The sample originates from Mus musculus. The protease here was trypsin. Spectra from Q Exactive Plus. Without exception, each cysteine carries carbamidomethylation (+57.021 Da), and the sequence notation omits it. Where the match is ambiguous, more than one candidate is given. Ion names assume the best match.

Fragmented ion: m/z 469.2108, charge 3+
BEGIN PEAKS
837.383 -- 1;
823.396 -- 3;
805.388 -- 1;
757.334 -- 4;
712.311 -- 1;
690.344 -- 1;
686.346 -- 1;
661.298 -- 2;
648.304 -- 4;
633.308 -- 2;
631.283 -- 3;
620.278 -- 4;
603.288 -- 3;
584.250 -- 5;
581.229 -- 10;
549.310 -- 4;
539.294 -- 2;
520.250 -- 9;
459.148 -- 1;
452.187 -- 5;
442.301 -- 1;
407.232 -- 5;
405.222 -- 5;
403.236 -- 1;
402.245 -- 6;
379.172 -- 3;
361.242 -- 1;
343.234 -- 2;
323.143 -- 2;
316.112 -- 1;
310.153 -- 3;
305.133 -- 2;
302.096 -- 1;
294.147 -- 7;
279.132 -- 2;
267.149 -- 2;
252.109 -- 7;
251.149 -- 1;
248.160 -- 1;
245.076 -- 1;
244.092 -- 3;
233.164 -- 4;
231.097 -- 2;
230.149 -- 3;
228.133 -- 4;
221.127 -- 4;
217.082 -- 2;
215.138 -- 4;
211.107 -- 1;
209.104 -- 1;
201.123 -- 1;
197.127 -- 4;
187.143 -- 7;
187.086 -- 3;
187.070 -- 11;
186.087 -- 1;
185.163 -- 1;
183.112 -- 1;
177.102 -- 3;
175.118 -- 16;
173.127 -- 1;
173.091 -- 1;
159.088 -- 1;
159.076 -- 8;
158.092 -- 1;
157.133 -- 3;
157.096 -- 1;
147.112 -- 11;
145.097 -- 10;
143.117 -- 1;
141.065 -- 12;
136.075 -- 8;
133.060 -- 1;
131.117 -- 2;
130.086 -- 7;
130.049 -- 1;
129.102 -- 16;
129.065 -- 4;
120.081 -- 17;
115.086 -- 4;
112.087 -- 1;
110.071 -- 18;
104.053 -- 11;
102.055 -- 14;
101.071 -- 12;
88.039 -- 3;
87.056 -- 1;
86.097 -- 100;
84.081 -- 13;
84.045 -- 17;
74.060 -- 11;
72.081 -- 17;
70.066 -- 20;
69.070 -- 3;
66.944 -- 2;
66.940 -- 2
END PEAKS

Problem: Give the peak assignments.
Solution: 175.118 y1, 584.250 y4, 712.311 y5, 252.109 b2, 323.143 b3, 452.187 b4, 581.229 b5, 158.092 y1-NH3, 405.222 y3-CH4SO, 520.250 y4-CH4SO, 648.304 y5-CH4SO, 305.133 b3-H2O, 84.045 imm. E-H2O, 86.097 imm. L/I, 87.056 imm. N, 88.039 imm. D, 101.071 imm. Q, 102.055 imm. E, 104.053 imm. M, 110.071 imm. H, 112.087 imm. R-NH3, 120.081 imm. F

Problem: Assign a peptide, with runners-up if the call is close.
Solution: HNAEELQDFM(+15.99)R
Reliability: 0.99